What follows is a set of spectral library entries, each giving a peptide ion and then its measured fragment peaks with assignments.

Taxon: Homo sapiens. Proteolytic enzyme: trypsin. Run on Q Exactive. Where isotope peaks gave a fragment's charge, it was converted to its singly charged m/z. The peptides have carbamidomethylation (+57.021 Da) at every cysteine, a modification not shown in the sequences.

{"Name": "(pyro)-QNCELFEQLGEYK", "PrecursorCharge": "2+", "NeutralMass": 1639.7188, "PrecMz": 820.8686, "msms": [[115.09, 81], [120.08, 166, "imm(F)"], [129.10, 452, "y1-H2O+"], [130.09, 117, "y1-NH3+"], [133.04, 299, "imm(C(cam))"], [136.08, 192, "imm(Y)"], [147.11, 278, "y1+"], [159.09, 60], [175.12, 134], [179.05, 63], [187.07, 59, "GE internal"], [198.12, 105], [199.07, 552], [208.07, 87, "b2-H2O+"], [226.08, 164, "b2+"], [226.12, 641], [233.16, 62, "LF-CO internal"], [243.11, 114], [244.09, 62], [258.11, 59, "EQ internal"], [261.16, 65, "LF internal"], [277.12, 83, "FE internal"], [290.08, 293, "CE internal"], [295.10, 261], [310.18, 440, "y2+"], [325.19, 419], [341.09, 70], [358.12, 94, "a3+"], [379.12, 92], [386.11, 803, "b3+"], [396.15, 117], [403.16, 99, "CEL internal"], [405.18, 99, "FEQ internal"], [407.12, 131], [421.21, 64, "y3-H2O+"], [424.14, 565], [439.22, 90, "y3+"], [490.27, 59], [496.24, 515, "y4+"], [498.13, 353, "b4-NH3+"], [515.15, 682, "b4+"], [565.21, 67], [609.32, 336, "y5+"], [611.21, 70, "b5-NH3+"], [628.24, 242, "b5+"], [630.22, 66], [655.28, 182], [698.88, 81], [720.36, 141, "y6-NH3+"], [737.38, 171, "y6+"], [767.31, 56], [866.42, 508, "y7+"], [900.51, 223], [901.52, 283], [1001.56, 55], [1010.47, 94], [1013.49, 715, "y8+"], [1089.59, 464], [1126.58, 297, "y9+"], [1139.53, 65], [1188.66, 439], [1255.63, 72, "y10+"], [1413.78, 999], [1622.67, 223]]}
Reliability: 0.99

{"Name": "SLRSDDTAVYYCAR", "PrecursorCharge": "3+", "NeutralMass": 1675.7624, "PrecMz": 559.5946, "msms": [[119.08, 299], [120.08, 278], [129.10, 365], [130.09, 30], [133.04, 111, "imm(C(cam))"], [135.05, 33], [136.07, 41], [136.08, 884, "imm(Y)"], [143.12, 40, "AV-CO internal"], [147.11, 54], [159.87, 39], [167.08, 68], [170.38, 27], [171.11, 36, "AV internal"], [171.13, 35], [173.13, 34, "a2+"], [175.12, 357, "y1+"], [177.05, 27], [181.10, 47], [182.69, 27], [184.11, 32], [195.08, 143], [200.14, 27], [201.12, 37, "b2+"], [212.10, 482], [213.09, 37], [216.12, 218], [228.13, 36], [230.11, 184], [235.14, 40, "VY-CO internal"], [240.10, 115], [246.15, 32, "y2+"], [263.14, 31, "VY internal"], [272.17, 39], [298.11, 26], [299.14, 62], [373.18, 92], [379.18, 50, "b7-H2O++"], [388.18, 32, "b7++"], [389.16, 48, "y3-NH3+"], [406.19, 265, "y3+"], [483.25, 29], [484.67, 31], [513.21, 33], [529.23, 30], [569.25, 677, "y4+"], [586.74, 70], [637.84, 42], [674.31, 262, "b6+"], [707.32, 56], [732.31, 999, "y5+"], [757.35, 143, "b7-H2O+"], [775.36, 236, "b7+"], [818.40, 227, "a8+"], [831.38, 214, "y6+"], [846.39, 623, "b8+"], [917.47, 55, "a9+"], [945.46, 154, "b9+"], [1367.66, 32]]}
Reliability: 0.99